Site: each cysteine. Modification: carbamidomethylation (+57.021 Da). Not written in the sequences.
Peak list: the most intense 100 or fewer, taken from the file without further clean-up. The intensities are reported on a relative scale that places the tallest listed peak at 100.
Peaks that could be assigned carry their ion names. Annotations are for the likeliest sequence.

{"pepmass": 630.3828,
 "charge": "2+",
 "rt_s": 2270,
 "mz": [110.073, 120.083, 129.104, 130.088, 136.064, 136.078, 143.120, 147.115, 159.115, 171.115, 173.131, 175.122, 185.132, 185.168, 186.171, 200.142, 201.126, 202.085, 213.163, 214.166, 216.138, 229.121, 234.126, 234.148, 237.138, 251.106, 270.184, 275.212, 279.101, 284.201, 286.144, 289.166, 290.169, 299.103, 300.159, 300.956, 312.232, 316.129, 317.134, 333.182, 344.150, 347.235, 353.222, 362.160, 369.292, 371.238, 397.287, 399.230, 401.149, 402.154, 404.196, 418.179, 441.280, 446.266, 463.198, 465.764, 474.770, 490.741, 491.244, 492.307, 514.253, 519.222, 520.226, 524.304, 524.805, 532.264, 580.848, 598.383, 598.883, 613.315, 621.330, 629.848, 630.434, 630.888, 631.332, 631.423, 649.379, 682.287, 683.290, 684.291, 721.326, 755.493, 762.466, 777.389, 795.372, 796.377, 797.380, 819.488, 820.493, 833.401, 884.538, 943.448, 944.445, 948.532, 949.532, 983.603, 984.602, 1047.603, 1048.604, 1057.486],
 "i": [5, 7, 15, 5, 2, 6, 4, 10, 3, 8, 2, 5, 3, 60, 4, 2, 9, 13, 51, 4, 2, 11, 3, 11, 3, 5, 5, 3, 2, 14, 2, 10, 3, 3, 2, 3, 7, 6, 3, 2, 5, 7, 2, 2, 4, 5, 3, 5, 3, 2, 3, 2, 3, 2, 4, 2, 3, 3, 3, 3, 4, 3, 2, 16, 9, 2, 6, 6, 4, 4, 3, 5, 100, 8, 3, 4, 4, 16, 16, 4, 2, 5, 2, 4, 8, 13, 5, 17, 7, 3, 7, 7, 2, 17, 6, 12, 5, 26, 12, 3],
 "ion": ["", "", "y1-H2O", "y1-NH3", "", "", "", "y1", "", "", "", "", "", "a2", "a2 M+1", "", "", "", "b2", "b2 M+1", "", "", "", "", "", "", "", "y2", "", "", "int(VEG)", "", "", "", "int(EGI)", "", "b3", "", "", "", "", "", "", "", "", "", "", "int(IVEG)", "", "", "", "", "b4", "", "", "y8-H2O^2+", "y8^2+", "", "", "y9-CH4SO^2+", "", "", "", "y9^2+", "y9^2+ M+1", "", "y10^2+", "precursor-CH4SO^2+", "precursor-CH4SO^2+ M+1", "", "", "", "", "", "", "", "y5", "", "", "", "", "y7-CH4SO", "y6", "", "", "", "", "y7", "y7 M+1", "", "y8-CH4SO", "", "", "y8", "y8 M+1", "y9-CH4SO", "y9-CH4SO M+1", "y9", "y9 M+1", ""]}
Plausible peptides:
  VIVEGINM(+15.99)IKK (prob. 0.99)
Modifications: oxidation on M8; Calculated monoisotopic mass: 1258.7319 Da; Matched intensity: 44%; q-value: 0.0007; Protein match: Large ribosomal subunit protein uL24 (rplX, A0A1D2JVC5); Neutral mass: 1258.751 Da; Order not fixed by the main ion series: N7-I9
Apparently also in the isolation window: SNNFIYDDNR (2+, m/z 629.29): y1 175.122, b2 202.085, y2 289.166, b3 316.129, y3 404.196, b4 463.198, y4 519.222, y5 682.287, y6 795.372

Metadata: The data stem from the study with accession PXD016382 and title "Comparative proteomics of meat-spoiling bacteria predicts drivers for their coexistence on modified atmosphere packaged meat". Conditions of this sample: material: bacterial cells; medium: meat simulation medium; time: exponential growth phase. Proteins were proteolysed with trypsin. Precursors were fragmented using HCD; instrument: Q Exactive HF-X.